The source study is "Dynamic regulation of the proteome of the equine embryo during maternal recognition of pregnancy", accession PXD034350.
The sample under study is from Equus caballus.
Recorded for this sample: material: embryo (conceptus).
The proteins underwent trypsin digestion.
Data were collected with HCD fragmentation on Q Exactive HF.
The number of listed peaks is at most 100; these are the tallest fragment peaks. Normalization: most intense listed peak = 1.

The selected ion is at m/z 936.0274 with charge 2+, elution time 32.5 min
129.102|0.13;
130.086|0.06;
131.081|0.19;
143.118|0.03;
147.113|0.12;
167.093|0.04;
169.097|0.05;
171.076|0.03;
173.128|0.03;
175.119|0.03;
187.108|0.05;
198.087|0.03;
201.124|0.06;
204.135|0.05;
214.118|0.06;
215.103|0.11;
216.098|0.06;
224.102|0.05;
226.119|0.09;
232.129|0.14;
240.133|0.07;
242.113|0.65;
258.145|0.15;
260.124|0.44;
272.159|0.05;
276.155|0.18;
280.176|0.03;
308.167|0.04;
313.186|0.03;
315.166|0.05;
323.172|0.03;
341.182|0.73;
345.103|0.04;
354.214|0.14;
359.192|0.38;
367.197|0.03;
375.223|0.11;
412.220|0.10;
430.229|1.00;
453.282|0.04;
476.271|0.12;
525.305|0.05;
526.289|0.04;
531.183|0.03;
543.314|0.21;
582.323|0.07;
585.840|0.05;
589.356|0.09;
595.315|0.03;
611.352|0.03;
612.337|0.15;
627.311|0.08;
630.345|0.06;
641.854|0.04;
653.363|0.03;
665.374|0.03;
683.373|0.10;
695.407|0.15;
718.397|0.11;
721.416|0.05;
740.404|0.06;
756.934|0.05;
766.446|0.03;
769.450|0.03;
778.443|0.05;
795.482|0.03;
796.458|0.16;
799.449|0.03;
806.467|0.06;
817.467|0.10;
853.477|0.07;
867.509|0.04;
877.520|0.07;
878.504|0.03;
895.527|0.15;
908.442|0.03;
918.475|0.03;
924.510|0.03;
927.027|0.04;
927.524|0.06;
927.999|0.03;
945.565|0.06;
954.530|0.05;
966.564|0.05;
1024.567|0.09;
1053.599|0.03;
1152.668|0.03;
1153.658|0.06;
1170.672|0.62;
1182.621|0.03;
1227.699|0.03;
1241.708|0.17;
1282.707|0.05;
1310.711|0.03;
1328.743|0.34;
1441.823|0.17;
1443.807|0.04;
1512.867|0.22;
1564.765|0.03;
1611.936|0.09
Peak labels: {"y1": 147.11, "y2": 276.16, "y3": 375.22, "y4": 476.27, "y5": 589.36, "y6": 718.40, "y7": 817.47, "y8": 945.57, "y10": 1170.67, "y10²⁺": 585.84, "y11": 1241.71, "y12": 1328.74, "y13": 1441.82, "y13²⁺": 721.42, "y14": 1512.87, "y14²⁺": 756.93, "y15": 1611.94, "y15²⁺": 806.47, "b2": 260.12, "b3": 359.19, "b4": 430.23, "b5": 543.31, "b6": 630.35, "b11": 1153.66, "b12": 1282.71, "b12²⁺": 641.85, "y1-H2O": 129.10, "y1-NH3": 130.09, "y2-H2O": 258.15, "y7-H2O": 799.45, "y10-H2O": 1152.67, "b2-H2O": 242.11, "b3-H2O": 341.18, "b4-H2O": 412.22, "b5-H2O": 525.31, "b6-H2O": 612.34, "b7-H2O": 683.37, "b14-NH3²⁺": 740.40, "a1": 131.08, "a2": 232.13, "precursor-H2O²⁺": 927.03, "int. AP": 169.10, "int. TV-CO": 173.13, "int. TV": 201.12, "int. PQ": 226.12, "int. TVA": 272.16, "int. PQK": 354.21, "int. PQKV": 453.28, "int. PQKVE": 582.32, "int. PQKVEL": 695.41, "precursor-H2O²⁺ 13C": 927.52}
Candidates, best first:
* (cam)-TTVALSAPQKVELTVEK, probability 70%
Precursor neutral mass: 1870.040 Da